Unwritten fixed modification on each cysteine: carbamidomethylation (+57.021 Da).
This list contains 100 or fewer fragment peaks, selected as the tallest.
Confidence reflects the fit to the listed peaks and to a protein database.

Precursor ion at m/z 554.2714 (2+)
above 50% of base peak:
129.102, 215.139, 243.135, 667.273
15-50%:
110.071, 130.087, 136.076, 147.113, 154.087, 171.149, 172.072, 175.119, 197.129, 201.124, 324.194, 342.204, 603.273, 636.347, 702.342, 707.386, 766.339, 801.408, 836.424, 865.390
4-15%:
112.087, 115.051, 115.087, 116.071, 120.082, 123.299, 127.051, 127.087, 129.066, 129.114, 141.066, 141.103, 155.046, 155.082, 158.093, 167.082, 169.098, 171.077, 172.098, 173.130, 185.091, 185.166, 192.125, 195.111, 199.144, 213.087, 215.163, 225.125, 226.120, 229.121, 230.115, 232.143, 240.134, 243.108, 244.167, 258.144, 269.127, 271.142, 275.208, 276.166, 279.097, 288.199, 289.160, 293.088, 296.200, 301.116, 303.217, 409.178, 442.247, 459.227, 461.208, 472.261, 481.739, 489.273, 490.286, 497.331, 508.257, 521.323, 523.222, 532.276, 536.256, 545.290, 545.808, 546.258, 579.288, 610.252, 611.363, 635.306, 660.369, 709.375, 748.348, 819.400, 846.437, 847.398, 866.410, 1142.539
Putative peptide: EIVVGSNM[Oxidation]DK - 99%
Modifications: oxidation on M8; Monoisotopic mass: 1106.5278 Da; Mass error: +0.4 ppm; Matched intensity: 44%; Neutral mass: 1106.528 Da
Fragment ions: a2 215.139; y1-H2O 129.102; y6 667.273; b2 243.135; y6-CH4SO 603.273; y7-CH4SO 702.342; y7 766.339; y1 147.113; y8-CH4SO 801.408; y1-NH3 130.087; b3-H2O 324.194; b3 342.204; b2-H2O 225.125; y5 610.252; y3 409.178; y4 523.222; y8-H2O 847.398

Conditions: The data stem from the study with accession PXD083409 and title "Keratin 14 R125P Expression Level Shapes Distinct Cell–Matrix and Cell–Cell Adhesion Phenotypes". Organism(s): Homo sapiens. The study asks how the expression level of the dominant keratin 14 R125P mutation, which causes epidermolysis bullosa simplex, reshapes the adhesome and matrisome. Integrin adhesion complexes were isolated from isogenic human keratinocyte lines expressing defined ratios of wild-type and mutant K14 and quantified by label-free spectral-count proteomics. The digest was prepared with trypsin. Acquisition instrument: Q Exactive HF.